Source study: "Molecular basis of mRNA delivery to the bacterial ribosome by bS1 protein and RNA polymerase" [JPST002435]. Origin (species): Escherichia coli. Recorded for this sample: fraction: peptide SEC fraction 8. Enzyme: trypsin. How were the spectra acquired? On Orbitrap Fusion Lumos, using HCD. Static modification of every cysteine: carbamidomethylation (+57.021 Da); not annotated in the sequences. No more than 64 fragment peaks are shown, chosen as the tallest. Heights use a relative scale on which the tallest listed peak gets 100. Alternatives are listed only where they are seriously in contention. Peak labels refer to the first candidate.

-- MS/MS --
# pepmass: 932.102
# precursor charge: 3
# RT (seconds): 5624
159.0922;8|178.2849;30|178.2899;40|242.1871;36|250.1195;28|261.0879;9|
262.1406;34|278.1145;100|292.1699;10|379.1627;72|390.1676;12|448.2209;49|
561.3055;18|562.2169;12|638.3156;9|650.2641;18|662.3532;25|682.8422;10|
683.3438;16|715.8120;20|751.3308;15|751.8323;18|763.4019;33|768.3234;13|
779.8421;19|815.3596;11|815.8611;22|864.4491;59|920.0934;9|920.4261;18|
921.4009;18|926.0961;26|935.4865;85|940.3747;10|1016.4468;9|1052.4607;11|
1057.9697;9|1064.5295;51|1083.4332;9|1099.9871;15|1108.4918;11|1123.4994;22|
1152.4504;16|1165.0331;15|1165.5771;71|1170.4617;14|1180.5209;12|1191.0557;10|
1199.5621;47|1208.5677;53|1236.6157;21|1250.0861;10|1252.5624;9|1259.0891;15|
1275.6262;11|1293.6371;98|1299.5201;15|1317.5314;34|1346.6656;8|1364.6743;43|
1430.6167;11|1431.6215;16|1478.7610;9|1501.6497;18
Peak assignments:
262.14  y2 +DK
448.22  y3 +W
561.31  y4 +L
662.35  y5 +T
763.40  y6 +T
864.45  y7 +T
935.49  y8 +A
1064.53  y9 +E
1165.58  y10 +T
1236.62  y11 +A
1293.64  y12 +G
1364.67  y13 +A
682.84  y13^2+
1208.57  y22^2+
1259.09  y23^2+ +T
278.11  b2 +NY
379.16  b3 +T
768.32  b6 +PYE
940.37  b8 +GD
1083.43  b9 +E[Methyl]
1170.46  b10 +S
1317.53  b11 +F
1430.62  b12 +L
1501.65  b13 +A
1275.63  y12-18
638.32  y12-18^2+
1346.67  y13-18
1199.56  y22-18^2+
1250.09  y23-18^2+
261.09  b2-17
1152.45  b10-18
1299.52  b11-18
250.12  a2
926.10  precursor-18^3+
390.17  internal PYE
562.22  internal PYEGD
159.09  immonium W
683.34  y13^2+ isotope
1431.62  b12 isotope
Sequence: NYTPYEGDE[Methyl]SFLAGATEATTTLWDK (confidence 80%); alternatively NYTPYEGD[Methyl]ESFLAGATEATTTLWDK (confidence 5%)